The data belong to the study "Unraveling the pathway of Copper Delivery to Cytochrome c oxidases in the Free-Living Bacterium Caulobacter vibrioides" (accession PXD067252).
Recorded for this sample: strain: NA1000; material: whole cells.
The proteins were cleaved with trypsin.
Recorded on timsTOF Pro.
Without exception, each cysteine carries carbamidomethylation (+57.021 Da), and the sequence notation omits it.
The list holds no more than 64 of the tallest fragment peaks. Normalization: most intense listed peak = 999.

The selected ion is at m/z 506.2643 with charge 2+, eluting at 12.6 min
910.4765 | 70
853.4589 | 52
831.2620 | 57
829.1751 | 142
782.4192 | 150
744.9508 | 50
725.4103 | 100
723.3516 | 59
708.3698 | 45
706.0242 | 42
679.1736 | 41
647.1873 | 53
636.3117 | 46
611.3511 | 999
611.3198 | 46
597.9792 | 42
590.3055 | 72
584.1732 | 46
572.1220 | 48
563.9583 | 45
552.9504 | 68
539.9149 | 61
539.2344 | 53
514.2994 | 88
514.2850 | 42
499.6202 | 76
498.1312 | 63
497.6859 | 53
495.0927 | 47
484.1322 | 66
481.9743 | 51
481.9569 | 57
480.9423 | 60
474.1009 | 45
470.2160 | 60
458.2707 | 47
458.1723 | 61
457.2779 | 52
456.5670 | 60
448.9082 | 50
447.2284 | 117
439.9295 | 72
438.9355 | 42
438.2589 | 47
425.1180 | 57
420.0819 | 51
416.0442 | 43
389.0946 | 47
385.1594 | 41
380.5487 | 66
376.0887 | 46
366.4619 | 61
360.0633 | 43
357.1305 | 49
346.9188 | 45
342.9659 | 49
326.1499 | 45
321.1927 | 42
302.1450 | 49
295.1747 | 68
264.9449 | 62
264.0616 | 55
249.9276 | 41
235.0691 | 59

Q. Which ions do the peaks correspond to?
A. y5 (457.2779), y6 +G (514.2994), y7 +P (611.3511), y9 +GN (782.4192), y10 +A (853.4589), y11 +G (910.4765), b9 (723.3516), y8-17 (708.3698), y11-17(2+) (447.2284)

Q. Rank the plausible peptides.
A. TGAGNPGPAAAK (99%)

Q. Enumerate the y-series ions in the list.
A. y5, y6, y7, y9, y10 and y11.

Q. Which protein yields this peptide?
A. Acetolactate synthase (CCNA_00397, A0A0H3C5S6), residues 450 to 461.

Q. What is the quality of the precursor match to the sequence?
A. Using the theoretical m/z of 506.2645, one obtains an error of -0.5 ppm.

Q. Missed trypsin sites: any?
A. Missed cleavages: none.